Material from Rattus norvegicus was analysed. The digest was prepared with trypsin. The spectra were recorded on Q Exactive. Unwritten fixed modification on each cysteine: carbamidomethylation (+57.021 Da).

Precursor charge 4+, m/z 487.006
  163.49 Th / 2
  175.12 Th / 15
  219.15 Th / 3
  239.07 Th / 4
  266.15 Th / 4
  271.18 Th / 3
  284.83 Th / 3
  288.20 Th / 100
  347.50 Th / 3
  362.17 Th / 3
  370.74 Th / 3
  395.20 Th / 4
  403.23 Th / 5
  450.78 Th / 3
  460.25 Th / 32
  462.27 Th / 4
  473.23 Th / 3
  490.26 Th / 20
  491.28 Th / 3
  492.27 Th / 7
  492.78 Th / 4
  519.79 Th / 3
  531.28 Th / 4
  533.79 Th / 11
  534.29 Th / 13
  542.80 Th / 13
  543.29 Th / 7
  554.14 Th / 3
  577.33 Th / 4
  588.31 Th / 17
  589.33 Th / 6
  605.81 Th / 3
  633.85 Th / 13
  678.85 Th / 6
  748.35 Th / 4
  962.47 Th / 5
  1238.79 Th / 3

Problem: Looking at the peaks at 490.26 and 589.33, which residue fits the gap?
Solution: They sit 99.07 apart, and that matches valine (V) (residue mass 99.07).

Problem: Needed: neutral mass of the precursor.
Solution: The neutral mass is 1943.995 Da, from (m/z − 1.00728) × 4.

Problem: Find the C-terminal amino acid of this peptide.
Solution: Arginine, symbol R.

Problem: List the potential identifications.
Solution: KVDFVSGLHTLCGAGDIR (confidence 0.99)

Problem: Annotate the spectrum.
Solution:
y1+ 175.12
y2+ 288.20
y3+ 403.23
y4+ 460.25
y5+ 531.28
y5++ 266.15
y6+ 588.31
y7+ 748.35
y9+ 962.47
y13++ 678.85
b4+ 490.26
b5+ 589.33
b9++ 492.27
b10++ 542.80
y2-NH3+ 271.18
b4-NH3+ 473.23
b10-H2O++ 533.79
a4+ 462.27
VDF internal 362.17
SGLH internal 395.20
b10-H2O++ isotope 534.29